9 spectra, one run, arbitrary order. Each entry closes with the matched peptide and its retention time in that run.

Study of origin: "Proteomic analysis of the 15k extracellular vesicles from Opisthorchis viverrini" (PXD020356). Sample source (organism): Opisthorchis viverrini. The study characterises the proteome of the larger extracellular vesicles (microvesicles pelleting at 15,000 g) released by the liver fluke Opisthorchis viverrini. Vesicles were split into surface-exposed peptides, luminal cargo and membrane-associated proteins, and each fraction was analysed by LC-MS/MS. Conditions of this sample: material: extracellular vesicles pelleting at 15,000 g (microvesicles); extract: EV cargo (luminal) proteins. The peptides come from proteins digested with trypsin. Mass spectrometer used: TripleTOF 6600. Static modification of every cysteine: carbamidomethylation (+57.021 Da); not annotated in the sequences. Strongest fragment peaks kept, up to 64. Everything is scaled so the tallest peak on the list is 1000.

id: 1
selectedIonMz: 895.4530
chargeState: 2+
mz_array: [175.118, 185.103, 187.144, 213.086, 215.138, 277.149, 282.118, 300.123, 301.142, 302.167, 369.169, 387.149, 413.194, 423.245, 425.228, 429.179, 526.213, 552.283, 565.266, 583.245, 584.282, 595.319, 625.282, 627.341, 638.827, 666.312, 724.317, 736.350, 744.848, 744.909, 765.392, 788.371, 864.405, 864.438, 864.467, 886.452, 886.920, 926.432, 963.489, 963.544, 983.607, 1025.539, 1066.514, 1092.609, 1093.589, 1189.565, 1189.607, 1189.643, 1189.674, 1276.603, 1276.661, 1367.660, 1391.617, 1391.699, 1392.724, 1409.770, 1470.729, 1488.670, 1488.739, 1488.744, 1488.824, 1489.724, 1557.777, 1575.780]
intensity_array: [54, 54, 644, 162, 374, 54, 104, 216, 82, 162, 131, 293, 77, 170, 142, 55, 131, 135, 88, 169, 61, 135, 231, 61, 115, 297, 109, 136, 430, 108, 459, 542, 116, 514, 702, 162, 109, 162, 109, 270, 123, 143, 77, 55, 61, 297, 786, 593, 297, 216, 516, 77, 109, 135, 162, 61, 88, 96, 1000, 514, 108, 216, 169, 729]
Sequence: TLSPDSPEVVVNEFTR (almost certain)
Interpreted peaks: y1 +R at 175.12; y4 +EFT at 552.28; y5 +N at 666.31; y6 +V at 765.39; y7 +V at 864.47; y8 +V at 963.54; y10 +PE at 1189.61; y10++ at 595.32; y11 +S at 1276.66; y11++ at 638.83; y12 +D at 1391.70; y13 +P at 1488.74; y14 +S at 1575.78; y14++ at 788.37; b2 +TL at 215.14; b3 +S at 302.17; b9 at 926.43; b13 at 1367.66; y13-H2O at 1470.73; y13-NH3++ at 736.35; y14-H2O at 1557.78; a2 at 187.14; parent-H2O++ at 886.45; int PD at 213.09; int SPDS at 387.15; int PDSPE at 526.21; int PDSPEV at 625.28
RT: 30.9 min

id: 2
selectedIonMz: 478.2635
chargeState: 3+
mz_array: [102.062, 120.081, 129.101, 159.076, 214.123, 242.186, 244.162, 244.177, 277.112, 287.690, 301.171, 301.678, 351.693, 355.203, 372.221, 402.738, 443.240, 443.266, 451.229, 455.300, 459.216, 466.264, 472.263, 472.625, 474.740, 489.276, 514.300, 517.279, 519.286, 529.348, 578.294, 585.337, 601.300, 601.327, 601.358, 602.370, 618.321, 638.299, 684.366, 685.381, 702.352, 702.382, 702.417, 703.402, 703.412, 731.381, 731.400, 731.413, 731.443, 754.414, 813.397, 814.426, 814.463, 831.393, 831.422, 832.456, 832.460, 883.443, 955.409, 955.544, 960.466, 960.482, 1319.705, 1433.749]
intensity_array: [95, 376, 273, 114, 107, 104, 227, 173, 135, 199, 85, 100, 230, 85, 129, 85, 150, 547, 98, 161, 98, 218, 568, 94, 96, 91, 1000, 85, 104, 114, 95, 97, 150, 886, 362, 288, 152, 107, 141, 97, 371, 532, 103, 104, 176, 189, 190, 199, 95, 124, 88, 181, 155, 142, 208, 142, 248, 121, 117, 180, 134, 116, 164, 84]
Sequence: LKNVFETSAAQPK (almost certain)
Interpreted peaks: y2 +PK at 244.16; y3 +Q at 372.22; y4 +A at 443.27; y5 +A at 514.30; y6 +S at 601.33; y6++ at 301.17; y7 +T at 702.38; y7++ at 351.69; y8 +E at 831.42; y12 at 1319.71; b2 +LK at 242.19; b4 +NV at 455.30; b5 +F at 602.37; b6 +E at 731.41; b7 +T at 832.46; y1-H2O at 129.10; y3-NH3 at 355.20; y7-H2O at 684.37; y8-H2O at 813.40; y9-H2O at 960.48; b5-NH3 at 585.34; a6 at 703.41; parent-H2O+++ at 472.26; int SA at 159.08; Imm-F at 120.08
RT: 18.9 min

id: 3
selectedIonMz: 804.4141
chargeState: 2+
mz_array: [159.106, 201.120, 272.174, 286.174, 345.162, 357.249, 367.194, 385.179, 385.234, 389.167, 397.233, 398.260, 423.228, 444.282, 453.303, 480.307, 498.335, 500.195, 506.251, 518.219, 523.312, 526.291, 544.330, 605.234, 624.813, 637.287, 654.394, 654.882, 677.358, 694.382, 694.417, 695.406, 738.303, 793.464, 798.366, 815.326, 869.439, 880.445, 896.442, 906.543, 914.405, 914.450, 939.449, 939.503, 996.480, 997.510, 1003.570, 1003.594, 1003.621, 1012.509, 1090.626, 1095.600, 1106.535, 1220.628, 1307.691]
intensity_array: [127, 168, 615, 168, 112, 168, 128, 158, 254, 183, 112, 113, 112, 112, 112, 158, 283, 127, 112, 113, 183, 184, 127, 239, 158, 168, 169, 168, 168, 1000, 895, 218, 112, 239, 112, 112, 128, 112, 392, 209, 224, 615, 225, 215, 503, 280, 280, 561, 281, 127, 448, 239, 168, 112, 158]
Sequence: SDSVESPLVPPIDPR (almost certain)
Interpreted peaks: y2 +PR at 272.17; y6 at 694.38; y7 +V at 793.46; y7++ at 397.23; y8 +L at 906.54; y9 +P at 1003.59; y10 +S at 1090.63; b4 at 389.17; b5 +E at 518.22; b6 +S at 605.23; b9 +PLV at 914.45; y6-NH3 at 677.36; b5-H2O at 500.20; b9-H2O at 896.44
RT: 27.2 min

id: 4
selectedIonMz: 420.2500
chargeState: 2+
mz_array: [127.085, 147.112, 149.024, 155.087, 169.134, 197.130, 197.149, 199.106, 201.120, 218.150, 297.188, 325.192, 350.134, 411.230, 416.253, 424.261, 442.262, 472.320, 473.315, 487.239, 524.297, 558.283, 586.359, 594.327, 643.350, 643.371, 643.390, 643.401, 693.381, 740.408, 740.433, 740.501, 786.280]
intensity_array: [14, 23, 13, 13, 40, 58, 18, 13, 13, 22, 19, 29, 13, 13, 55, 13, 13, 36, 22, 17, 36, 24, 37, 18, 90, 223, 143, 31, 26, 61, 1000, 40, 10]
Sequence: VPGGLPTAK (almost certain)
Interpreted peaks: y1 +K at 147.11; y2 +A at 218.15; y4 +PT at 416.25; y6 +GL at 586.36; y7 +G at 643.37; y8 +P at 740.43; b2 +VP at 197.13; b5 +GGL at 424.26; b8 +PTA at 693.38; y2-NH3 at 201.12; a2 at 169.13
RT: 16.4 min

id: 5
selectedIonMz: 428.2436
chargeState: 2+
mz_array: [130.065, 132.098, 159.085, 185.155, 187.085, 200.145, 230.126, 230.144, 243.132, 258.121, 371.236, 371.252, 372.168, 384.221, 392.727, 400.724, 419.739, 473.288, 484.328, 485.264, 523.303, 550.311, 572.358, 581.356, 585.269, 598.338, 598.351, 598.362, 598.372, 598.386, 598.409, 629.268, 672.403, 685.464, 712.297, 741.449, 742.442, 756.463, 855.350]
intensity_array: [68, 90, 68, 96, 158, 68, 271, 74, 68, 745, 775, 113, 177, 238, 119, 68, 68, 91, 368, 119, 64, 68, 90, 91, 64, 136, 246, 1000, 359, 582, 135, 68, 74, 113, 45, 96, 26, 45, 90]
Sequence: AWNIPVR (highly likely)
Interpreted peaks: y3 +PVR at 371.24; y4 +I at 484.33; y5 +N at 598.37; y6++ +W at 392.73; b2 +AW at 258.12; b3 +N at 372.17; y6-NH3++ at 384.22; a2 at 230.13; parent-NH3++ at 419.74
RT: 24.0 min

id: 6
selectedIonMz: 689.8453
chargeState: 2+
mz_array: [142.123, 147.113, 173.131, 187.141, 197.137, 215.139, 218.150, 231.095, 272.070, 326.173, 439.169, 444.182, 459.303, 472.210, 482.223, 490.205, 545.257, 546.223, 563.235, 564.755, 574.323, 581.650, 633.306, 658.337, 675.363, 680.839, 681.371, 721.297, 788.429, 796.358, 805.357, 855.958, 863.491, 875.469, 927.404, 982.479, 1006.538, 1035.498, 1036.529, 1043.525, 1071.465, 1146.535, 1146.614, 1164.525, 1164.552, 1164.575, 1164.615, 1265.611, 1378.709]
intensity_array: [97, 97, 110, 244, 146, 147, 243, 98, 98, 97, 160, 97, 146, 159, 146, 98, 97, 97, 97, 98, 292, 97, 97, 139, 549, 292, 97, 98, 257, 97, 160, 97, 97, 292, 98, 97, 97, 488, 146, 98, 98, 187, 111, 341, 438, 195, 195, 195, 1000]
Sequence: LTECSLTDLQAK (almost certain)
Interpreted peaks: y1 +K at 147.11; y2 +A at 218.15; y5 +DLQ at 574.32; y6 +T at 675.36; y8 +SL at 875.47; y9 +C at 1035.50; y10 +E at 1164.55; y11 +T at 1265.61; y11++ at 633.31; b2 +LT at 215.14; y6-NH3 at 658.34; y10-H2O at 1146.54; b3-H2O at 326.17; a2 at 187.14; parent-H2O++ at 680.84
RT: 22.2 min

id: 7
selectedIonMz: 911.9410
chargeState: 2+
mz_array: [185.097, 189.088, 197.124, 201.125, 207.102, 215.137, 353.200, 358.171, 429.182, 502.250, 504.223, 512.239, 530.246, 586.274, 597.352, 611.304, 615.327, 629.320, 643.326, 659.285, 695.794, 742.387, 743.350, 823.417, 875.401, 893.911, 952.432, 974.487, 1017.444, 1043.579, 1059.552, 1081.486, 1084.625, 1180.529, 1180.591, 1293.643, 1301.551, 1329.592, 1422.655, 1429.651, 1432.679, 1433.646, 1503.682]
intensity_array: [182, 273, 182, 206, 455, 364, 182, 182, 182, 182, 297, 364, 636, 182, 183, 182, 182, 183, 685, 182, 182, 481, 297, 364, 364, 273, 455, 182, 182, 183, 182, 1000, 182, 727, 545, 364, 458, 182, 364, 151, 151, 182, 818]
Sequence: ITADELVEEREM(ox)ALST (almost certain)
Interpreted peaks: y8 at 952.43; y9 +E at 1081.49; y10 +V at 1180.53; y11 +L at 1293.64; y12 +E at 1422.66; b2 +IT at 215.14; b5 +ADE at 530.25; b6 +L at 643.33; b7 +V at 742.39; b12 at 1432.68; b13 +A at 1503.68; y2-H2O at 189.09; b2-H2O at 197.12; b5-H2O at 512.24; b13-H2O++ at 743.35; a5 at 502.25; a6 at 615.33; int REM(ox)A at 504.22
RT: 26.7 min

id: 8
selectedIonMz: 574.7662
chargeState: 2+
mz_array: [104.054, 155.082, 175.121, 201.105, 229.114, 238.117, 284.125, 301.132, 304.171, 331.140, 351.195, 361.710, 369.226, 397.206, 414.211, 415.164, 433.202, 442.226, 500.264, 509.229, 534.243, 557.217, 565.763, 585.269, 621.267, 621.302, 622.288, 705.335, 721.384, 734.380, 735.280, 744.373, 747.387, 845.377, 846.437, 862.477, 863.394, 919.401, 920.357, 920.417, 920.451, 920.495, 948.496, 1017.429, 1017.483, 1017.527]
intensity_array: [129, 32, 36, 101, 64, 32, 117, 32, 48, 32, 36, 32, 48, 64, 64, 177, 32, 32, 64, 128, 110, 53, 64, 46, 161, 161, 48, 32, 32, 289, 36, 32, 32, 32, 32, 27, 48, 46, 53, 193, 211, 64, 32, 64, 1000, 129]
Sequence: MPGELSTEER (almost certain)
Interpreted peaks: y1 +R at 175.12; y3 +EE at 433.20; y4 +T at 534.24; y6 +LS at 734.38; y7 +E at 863.39; y8 +G at 920.42; y9 +P at 1017.48; b4 at 415.16; b8 at 845.38; a2 at 201.11; parent-H2O++ at 565.76; int PG at 155.08; int PGE at 284.13; int PGEL at 397.21; Imm-M at 104.05
RT: 17.1 min

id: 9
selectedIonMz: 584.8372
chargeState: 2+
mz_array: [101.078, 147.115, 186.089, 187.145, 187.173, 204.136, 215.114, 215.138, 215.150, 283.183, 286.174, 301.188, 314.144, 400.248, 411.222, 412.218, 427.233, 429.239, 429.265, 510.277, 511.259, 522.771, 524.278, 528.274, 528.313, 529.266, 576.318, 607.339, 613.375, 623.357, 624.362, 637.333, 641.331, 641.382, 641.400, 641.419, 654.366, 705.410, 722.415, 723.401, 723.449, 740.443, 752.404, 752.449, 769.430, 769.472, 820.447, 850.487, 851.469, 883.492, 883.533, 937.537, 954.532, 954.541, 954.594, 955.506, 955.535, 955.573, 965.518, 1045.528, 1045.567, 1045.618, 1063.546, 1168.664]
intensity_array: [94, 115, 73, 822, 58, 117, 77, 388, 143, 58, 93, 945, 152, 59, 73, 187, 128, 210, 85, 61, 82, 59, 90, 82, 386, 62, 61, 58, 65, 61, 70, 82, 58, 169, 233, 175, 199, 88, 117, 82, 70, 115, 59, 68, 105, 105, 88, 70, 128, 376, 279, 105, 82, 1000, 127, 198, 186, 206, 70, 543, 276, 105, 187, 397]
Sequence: TIANQIVQPGK (almost certain)
Interpreted peaks: y1 +K at 147.12; y2 +G at 204.14; y3 +P at 301.19; y4 +Q at 429.24; y5 +V at 528.31; y6 +I at 641.40; y8 +NQ at 883.49; y9 +A at 954.54; b2 +TI at 215.14; b3 +A at 286.17; b5 +NQ at 528.27; b7 +IV at 740.44; y4-NH3 at 412.22; y6-NH3 at 624.36; b5-H2O at 510.28; b5-NH3 at 511.26; b6-H2O at 623.36; b7-H2O at 722.42; b7-NH3 at 723.40; b8-H2O at 850.49; b8-NH3 at 851.47; a2 at 187.15; parent-NH3++ at 576.32; parent at 1168.66; int AN at 186.09; int ANQ at 314.14; int IANQ at 427.23
RT: 18.7 min